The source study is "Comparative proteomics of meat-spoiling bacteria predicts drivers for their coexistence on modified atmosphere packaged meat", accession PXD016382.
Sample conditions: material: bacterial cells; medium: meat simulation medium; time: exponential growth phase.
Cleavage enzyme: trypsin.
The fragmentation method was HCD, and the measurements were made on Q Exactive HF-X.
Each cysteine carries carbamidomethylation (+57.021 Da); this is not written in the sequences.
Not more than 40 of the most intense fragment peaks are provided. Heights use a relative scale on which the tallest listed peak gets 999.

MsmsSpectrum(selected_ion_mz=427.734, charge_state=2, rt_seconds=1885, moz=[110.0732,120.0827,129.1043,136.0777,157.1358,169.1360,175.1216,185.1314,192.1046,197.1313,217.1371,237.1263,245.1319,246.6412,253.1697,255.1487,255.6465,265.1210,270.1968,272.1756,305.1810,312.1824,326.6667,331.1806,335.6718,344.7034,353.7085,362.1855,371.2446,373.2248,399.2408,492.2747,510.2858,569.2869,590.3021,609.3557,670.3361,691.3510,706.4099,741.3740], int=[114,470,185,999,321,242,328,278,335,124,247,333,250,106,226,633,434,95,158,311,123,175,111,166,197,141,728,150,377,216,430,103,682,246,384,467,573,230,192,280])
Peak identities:
* 175.1216 = y1
* 312.1824 = y2
* 569.2869 = y5
* 670.3361 = y6
* 335.6718 = y6²⁺
* 741.3740 = y7
* 185.1314 = b2
* 326.6667 = y6-H2O²⁺
* 362.1855 = y7-H2O²⁺
* 157.1358 = a2
* 110.0732 = imm H
Ranking:
- IATGAEHR: 0.98
PTMs: none; Chemical formula: C35H59N13O12; Calculated mass: 853.4406 Da; Backbone bonds with an ion: 5 of 7; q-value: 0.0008; Termini: one end was not made by the enzyme; Order taken from the database: G4-E6